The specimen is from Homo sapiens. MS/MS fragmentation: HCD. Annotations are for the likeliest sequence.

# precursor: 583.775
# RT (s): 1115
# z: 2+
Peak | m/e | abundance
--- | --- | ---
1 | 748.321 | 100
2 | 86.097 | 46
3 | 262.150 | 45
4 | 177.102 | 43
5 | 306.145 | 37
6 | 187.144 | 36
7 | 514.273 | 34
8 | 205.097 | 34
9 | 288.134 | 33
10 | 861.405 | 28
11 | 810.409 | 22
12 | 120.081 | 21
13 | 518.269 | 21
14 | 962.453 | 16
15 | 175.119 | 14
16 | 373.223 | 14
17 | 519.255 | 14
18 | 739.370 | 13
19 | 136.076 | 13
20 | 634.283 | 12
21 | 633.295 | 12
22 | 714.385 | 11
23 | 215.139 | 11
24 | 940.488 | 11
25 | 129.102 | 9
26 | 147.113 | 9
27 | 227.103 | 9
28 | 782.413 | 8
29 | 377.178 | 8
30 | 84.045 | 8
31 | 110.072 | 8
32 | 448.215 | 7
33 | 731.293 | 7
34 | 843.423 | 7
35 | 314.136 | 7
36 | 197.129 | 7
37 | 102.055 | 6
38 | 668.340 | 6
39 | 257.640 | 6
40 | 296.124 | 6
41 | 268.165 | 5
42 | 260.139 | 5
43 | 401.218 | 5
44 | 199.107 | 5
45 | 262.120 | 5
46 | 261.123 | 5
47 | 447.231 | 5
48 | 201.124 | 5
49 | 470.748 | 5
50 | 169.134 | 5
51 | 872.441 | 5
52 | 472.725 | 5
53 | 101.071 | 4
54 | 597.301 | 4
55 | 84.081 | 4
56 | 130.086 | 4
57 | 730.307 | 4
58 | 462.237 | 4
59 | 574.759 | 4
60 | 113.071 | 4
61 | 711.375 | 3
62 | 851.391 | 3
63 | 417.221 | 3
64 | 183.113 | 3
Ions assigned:
ion	m/z
y1+	175.119
y2+	262.150
y3+	377.178
y4+	448.215
y5+	519.255
y6+	634.283
y7+	748.321
y8+	861.405
y9+	962.453
b2+	205.097
b3+	306.145
y7-H2O+	730.307
y7-NH3+	731.293
y9-H2O++	472.725
b3-H2O+	288.134
b4-H2O+	401.218
a2+	177.102
internal TL-CO	187.144
internal TL-H2O	197.129
internal TL	215.139
immonium L/I	86.097
immonium F	120.081
Sequences that fit:
#1 GFTLNDAAN[Deamidated]SR (prob. 0.98)
PTMs: deamidation on N9 | Chemical formula: C48H75N15O19 | Calculated mass: 1165.5364 Da | Backbone bonds with an ion: 9 of 10 | Source protein: Leucine-rich PPR motif-containing protein, mitochondrial (LRPPRC, P42704) | Taxon: Homo sapiens | Order taken from the database: G1-F2